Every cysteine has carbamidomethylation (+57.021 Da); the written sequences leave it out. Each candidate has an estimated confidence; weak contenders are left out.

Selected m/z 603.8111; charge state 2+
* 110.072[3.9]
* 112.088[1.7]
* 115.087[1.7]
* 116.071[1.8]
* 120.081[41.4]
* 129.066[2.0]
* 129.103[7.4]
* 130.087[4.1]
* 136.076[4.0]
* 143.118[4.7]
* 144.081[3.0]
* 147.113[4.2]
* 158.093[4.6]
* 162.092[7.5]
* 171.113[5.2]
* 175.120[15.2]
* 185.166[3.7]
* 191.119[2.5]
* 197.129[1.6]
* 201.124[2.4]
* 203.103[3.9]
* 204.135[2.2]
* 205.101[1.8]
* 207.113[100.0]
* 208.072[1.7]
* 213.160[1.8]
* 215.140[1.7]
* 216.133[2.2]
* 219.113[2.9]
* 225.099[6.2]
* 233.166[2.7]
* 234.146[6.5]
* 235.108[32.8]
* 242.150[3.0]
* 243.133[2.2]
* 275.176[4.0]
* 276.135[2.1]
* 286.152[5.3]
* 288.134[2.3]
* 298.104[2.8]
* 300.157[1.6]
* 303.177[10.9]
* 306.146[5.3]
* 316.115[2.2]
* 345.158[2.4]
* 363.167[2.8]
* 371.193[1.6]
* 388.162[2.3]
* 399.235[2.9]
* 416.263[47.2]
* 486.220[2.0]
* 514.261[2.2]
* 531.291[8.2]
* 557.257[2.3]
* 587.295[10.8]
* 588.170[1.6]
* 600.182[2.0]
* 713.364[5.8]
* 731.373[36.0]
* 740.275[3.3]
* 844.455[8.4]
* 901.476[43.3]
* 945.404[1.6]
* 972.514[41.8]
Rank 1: SFAGLEADIGAR, high
PTMs: none
Formula: C52H83N15O18
Mass error: +3.0 ppm
Intensity explained: 81%
Backbone bonds with an ion: 8 of 11
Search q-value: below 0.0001
Stretches of unproven order: S1-F2, E6-A7, G10-A11
Annotation:
- 112.088: R-NH3 immonium
- 120.081: F immonium
- 129.066: int AG
- 143.118: int GL-CO
- 158.093: y1-NH3
- 171.113: int GL
- 175.120: y1
- 191.119: int FA-CO
- 207.113: a2
- 215.140: int LE-CO
- 219.113: int FA
- 235.108: b2
- 242.150: int AGL
- 243.133: int LE
- 276.135: int FAG
- 286.152: y3-NH3
- 288.134: b3-H2O
- 298.104: int EAD-H2O
- 300.157: int GLE
- 303.177: y3
- 306.146: b3
- 316.115: int EAD
- 345.158: b4-H2O
- 363.167: b4
- 371.193: int AGLE
- 399.235: y4-NH3
- 416.263: y4
- 514.261: y5-NH3
- 531.291: y5
- 713.364: y7-H2O
- 731.373: y7
- 844.455: y8
- 901.476: y9
- 972.514: y10

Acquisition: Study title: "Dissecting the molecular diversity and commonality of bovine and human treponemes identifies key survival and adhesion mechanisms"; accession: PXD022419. Recorded for this sample: material: cell pellet. Cleavage enzyme: trypsin. Analysis was carried out on Q Exactive.